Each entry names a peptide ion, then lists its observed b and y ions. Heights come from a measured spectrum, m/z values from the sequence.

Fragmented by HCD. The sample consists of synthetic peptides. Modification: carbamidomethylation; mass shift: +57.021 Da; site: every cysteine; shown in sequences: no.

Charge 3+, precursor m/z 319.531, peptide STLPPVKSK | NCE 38
147.113=100 [y1]
189.087=21 [b2]
234.145=86 [y2]
279.684=20 [y5 2+]
328.211=14 [y6 2+]
362.240=76 [y3]
461.308=28 [y4]
558.361=98 [y5]
655.414=25 [y6]

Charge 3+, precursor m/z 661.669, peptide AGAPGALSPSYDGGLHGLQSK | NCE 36
129.066=49 [b2]
147.113=41 [y1]
200.103=16 [b3]
234.145=38 [y2]
297.156=16 [b4]
335.188=20 [y6 2+]
354.177=12 [b5]
362.203=16 [y3]
420.240=6 [y8 2+]
425.214=14 [b6]
448.751=27 [y9 2+]
475.287=10 [y4]
506.265=30 [y10 2+]
532.309=68 [y5]
538.298=5 [b7]
587.796=27 [y11 2+]
631.312=21 [y12 2+]
669.368=62 [y6]
679.839=91 [y13 2+]
723.355=39 [y14 2+]
782.452=10 [y7]
811.402=5 [b18 2+]
839.473=15 [y8]
843.926=5 [y17 2+]
896.495=64 [y9]
1011.522=100 [y10]
1174.585=32 [y11]
1261.617=33 [y12]
1358.670=39 [y13]
1445.702=14 [y14]

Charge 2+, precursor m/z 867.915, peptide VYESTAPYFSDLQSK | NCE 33
147.113=12 [y1]
234.145=13 [y2]
263.139=45 [b2]
362.203=11 [y3]
392.182=15 [b3]
475.287=19 [y4]
479.214=3 [b4]
542.769=8 [y9 2+]
590.314=11 [y5]
677.346=17 [y6]
818.380=4 [y14 2+]
824.415=22 [y7]
987.478=11 [y8]
1084.531=100 [y9]
1155.568=20 [y10]
1256.616=10 [y11]
1343.648=11 [y12]
1472.690=8 [y13]

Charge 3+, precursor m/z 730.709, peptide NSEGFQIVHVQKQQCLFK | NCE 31
147.113=9 [y1]
202.082=60 [b2]
294.181=20 [y2]
331.125=20 [b3]
388.146=6 [b4]
407.265=9 [y3]
476.258=1 [y7 2+]
567.296=13 [y4]
589.821=6 [y9 2+]
658.351=45 [y10 2+]
695.354=10 [y5]
707.885=37 [y11 2+]
764.427=34 [y12 2+]
812.416=2 [b14 2+]
823.413=14 [y6]
828.456=37 [y13 2+]
901.990=26 [y14 2+]
930.501=100 [y15 2+]
951.508=18 [y7]
995.022=41 [y16 2+]
1038.538=14 [y17 2+]
1079.567=21 [y8]
1178.635=17 [y9]
1315.694=21 [y10]
1414.762=6 [y11]